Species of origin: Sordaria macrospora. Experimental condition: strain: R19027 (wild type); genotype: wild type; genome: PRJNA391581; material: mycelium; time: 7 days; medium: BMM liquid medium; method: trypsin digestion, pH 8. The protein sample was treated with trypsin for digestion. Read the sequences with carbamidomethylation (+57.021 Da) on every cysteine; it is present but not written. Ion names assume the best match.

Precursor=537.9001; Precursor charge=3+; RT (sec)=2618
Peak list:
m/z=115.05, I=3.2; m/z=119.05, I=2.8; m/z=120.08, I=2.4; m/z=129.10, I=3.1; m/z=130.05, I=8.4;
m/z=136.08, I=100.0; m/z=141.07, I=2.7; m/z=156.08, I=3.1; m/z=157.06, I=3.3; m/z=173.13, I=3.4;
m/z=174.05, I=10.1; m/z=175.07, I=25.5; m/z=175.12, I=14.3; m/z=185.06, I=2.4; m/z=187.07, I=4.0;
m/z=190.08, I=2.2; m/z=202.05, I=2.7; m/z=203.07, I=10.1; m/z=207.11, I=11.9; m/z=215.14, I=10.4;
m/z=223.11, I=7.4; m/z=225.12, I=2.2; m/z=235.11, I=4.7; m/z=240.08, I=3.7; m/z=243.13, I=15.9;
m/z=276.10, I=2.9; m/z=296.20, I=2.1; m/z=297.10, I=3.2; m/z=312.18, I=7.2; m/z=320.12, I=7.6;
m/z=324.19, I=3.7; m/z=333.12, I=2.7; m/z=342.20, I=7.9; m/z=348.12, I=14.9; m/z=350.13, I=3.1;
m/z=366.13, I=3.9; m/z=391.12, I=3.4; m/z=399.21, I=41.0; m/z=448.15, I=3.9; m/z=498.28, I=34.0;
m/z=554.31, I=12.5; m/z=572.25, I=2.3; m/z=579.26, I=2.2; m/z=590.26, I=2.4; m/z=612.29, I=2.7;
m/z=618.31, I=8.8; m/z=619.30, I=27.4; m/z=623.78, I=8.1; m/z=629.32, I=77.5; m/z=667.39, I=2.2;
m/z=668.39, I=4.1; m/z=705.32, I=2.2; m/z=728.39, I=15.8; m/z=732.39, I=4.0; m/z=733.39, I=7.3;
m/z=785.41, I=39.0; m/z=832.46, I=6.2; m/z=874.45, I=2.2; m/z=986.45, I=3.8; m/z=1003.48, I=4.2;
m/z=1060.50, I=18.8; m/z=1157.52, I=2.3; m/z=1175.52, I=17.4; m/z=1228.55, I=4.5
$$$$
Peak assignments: 136.08 imm(Y), 629.32 y5, 399.21 y3, 785.41 y7, 498.28 y4, 175.07 a2, 1060.50 y9, 1175.52 y10, 728.39 y6, 348.12 b3-H2O, 175.12 y1, 207.11 int YA-CO, 203.07 b2, 623.78 y11²⁺, 312.18 y2, 235.11 int YA, 1228.55 y11-H2O, 1003.48 y8, 187.07 int AD, 366.13 b3, 448.15 int DGW(diox)G, 986.45 y8-NH3, 391.12 int DGW(diox), 350.13 int YAD, 276.10 int GW(diox), 612.29 y5-NH3, 333.12 int GW(diox)G, 185.06 b2-H2O, 1157.52 y10-H2O, 705.32 y12²⁺, 579.26 y10-H2O²⁺
Peptide candidates: {"DSYADGW(diox)GVMVSHR": "90%"}
PTMs: dioxidation on W7
Monoisotopic mass: 1610.6784 Da
Share of listed intensity explained: 72%
Backbone bonds with an ion: 12 of 13
Protein: Enolase (SMACR_00379, A0A8S8ZQ61)
Species: Sordaria macrospora
Neutral mass: 1610.678 Da
Residues whose order the peaks leave open: D1-S2